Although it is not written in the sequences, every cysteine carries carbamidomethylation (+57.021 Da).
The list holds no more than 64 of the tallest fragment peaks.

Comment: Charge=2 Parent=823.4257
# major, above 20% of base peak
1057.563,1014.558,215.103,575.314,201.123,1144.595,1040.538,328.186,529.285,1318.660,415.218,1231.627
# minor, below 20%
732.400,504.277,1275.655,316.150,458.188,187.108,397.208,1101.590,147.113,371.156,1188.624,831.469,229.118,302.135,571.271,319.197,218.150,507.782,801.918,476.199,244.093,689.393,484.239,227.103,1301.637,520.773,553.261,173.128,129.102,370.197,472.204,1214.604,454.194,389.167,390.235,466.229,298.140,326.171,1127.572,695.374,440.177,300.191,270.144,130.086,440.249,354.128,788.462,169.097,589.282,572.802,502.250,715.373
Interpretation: VDISSSPEVR(cit)ANATAK
Confidence: 85%
Not ruled out: VDISSSPEVRAN(deam)ATAK - 15%
Positional isomers that this scan does not fully resolve.
Precursor mass error: +3.0 ppm
Backbone bonds with an ion: 13 of 15
Protein match: Protein lin-7 homolog C (LIN7C, Q9NUP9)
Organism: Homo sapiens
Precursor neutral mass: 1644.837 Da
Labelled peaks, taking the likeliest candidate:
1057.563,y10
215.103,b2
575.314,y6
201.123,y2-NH3
1144.595,y11
1040.538,y10-NH3
328.186,b3
529.285,y10++
1318.660,y13
415.218,b4
1231.627,y12
732.400,y7
504.277,y5
316.150,int DIS
187.108,a2
397.208,b4-H2O
147.113,y1
831.469,y8
229.118,int DI
571.271,b6-H2O
319.197,y3
218.150,y2
484.239,b5-H2O
227.103,int PE
1301.637,y13-NH3
520.773,y10-NH3++
129.102,y1-H2O
1214.604,y12-NH3
390.235,y4
298.140,int DIS-H2O
326.171,int PEV
1127.572,y11-NH3
300.191,a3
130.086,y1-NH3
589.282,b6
572.802,y11++
502.250,b5
715.373,y7-NH3

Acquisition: Organism of origin: Homo sapiens. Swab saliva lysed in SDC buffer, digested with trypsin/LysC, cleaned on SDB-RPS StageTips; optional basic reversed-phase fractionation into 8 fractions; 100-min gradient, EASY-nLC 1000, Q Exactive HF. Conditions of this sample: material: saliva; clinical group: healthy; fraction: 6. Fragmentation technique: HCD.